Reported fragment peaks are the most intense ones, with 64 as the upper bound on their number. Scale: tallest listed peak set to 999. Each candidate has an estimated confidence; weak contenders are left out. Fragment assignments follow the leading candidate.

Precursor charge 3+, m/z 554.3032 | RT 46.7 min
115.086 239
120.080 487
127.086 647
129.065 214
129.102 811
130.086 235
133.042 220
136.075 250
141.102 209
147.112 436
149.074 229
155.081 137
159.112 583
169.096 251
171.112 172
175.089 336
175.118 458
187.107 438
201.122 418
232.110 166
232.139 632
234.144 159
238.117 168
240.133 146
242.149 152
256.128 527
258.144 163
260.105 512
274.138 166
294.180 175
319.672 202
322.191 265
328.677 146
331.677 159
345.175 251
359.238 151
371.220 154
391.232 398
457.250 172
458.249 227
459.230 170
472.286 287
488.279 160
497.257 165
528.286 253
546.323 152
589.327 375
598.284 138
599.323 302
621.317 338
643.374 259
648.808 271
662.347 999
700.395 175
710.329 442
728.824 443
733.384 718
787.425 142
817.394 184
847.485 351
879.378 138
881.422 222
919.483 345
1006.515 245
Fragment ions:
y1: 147.11
y2: 234.14
y5: 546.32
y6: 643.37
y6^2: 322.19
y7: 700.40
y8: 787.43
y1-18: 129.10
y1-17: 130.09
y3-17: 345.18
b4-18: 458.25
b4-17: 459.23
b6-18^2: 328.68
Match: QPLHPTLSSGPAIQSK, probability 90%
Chemical formula: C73H121N21O23; Theoretical neutral mass: 1659.8944 Da; Protein: FYN-binding protein 1-like (fyb1b, A0A671XXE0); Location: 35-50; Measured neutral mass: 1659.888 Da; Order not shown by the fragments: Q1-S8, A12-Q14

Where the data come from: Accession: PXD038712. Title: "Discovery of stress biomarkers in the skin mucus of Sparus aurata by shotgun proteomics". Sampled organism(s): Sparus aurata. Experimental condition: material: skin mucus; treatment: hypoxia. The enzyme used for digestion was trypsin. The peptides were measured on Q Exactive.